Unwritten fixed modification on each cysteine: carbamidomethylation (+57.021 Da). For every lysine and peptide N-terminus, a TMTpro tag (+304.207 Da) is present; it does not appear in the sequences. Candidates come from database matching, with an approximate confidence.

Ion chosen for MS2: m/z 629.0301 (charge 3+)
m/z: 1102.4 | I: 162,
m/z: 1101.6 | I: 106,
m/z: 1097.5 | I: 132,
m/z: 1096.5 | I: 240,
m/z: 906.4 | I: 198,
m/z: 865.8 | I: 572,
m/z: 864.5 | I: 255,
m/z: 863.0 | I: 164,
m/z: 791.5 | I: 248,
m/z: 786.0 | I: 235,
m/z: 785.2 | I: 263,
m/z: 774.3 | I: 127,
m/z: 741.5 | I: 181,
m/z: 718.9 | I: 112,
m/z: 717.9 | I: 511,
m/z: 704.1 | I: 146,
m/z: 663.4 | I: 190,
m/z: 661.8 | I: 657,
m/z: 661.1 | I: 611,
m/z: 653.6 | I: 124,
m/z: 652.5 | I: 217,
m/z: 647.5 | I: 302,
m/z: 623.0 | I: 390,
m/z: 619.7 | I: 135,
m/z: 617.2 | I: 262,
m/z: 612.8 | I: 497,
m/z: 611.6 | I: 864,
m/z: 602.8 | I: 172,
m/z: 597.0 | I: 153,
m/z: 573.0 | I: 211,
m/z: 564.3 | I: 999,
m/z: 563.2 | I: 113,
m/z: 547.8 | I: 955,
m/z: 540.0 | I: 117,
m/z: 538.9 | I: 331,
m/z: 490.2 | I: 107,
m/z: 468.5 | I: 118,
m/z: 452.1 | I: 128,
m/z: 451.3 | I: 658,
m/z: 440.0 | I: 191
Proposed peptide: LAHDHTDQVIK
Confidence: 99%
Modified residues: only the fixed ones
Chemical formula: C71[13C]14H139N19[15N]4O24
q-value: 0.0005
Neutral mass: 1884.068 Da
Peak identities:
564.3 y2
547.8 b7++
611.6 b8++
451.3 y1
661.8 b9++
717.9 b10++
623.0 prec-H2O+++
538.9 b7-H2O++
791.5 y4
652.5 b9-H2O++
573.0 y7++
906.4 y5
440.0 b5++
663.4 y3
741.5 b4
602.8 b8-H2O++
452.1 y1 isotope
490.2 b6++

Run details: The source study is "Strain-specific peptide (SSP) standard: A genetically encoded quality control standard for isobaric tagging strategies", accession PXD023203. Material from Mus musculus was analysed. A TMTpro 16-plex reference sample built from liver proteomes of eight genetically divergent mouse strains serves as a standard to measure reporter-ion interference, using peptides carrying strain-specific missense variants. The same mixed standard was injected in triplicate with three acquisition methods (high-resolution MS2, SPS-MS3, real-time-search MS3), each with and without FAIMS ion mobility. Conditions of this sample: material: liver; mixed channels: liver from 8 mouse strains (129S1/SvImJ, A/J, C57BL/6J, CAST/EiJ, NOD/ShiLtJ, NZO/HlLtJ, PWK/PhJ, WSB/EiJ). The peptides result from digestion with trypsin. The fragmentation method was CID, and the measurements were made on Orbitrap Eclipse. The fragment scans are low resolution (about ±0.5 m/z).